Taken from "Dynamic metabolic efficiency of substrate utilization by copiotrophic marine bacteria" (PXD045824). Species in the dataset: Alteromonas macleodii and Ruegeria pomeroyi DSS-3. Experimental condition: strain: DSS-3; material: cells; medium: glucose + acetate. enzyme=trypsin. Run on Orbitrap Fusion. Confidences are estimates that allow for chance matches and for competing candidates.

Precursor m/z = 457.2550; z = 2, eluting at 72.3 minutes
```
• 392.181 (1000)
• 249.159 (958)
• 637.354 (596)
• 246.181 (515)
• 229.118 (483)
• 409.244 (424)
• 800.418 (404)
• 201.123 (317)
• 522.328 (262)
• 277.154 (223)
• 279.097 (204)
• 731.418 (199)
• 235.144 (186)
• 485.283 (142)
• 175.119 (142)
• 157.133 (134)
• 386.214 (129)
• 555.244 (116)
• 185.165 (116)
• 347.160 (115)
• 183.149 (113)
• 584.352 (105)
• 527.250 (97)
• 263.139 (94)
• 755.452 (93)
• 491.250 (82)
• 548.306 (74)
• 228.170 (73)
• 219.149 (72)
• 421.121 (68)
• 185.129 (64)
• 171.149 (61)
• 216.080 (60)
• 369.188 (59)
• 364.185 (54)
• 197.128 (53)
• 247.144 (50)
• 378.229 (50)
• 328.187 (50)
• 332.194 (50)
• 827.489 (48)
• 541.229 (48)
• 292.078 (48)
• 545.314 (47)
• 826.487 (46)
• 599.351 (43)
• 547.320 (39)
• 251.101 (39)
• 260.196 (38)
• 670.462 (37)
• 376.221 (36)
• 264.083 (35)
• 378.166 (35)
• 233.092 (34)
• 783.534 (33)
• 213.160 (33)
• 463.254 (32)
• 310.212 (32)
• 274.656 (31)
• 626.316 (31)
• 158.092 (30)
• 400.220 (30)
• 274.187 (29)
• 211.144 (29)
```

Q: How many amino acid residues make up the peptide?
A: Peptide length = 7 residues.

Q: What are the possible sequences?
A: LYDIYVK
Match confidence: 0.99

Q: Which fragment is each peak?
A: 246.181 -> y2 | 409.244 -> y3 | 522.328 -> y4 | 637.354 -> y5 | 800.418 -> y6 | 277.154 -> b2 | 392.181 -> b3 | 228.170 -> y2-H2O | 249.159 -> a2 | 364.185 -> a3 | 201.123 -> int(DI-CO) | 229.118 -> int(DI) | 235.144 -> int(YV-CO) | 251.101 -> int(YD-CO) | 263.139 -> int(YV) | 279.097 -> int(YD) | 376.221 -> int(IYV) | 491.250 -> int(DIYV) | 555.244 -> int(YDIY)

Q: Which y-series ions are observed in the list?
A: y2, y3, y4, y5 and y6.

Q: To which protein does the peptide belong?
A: ATP-dependent Clp protease proteolytic subunit (clpP, Q5LUQ0, Ruegeria pomeroyi), residues 159 to 165.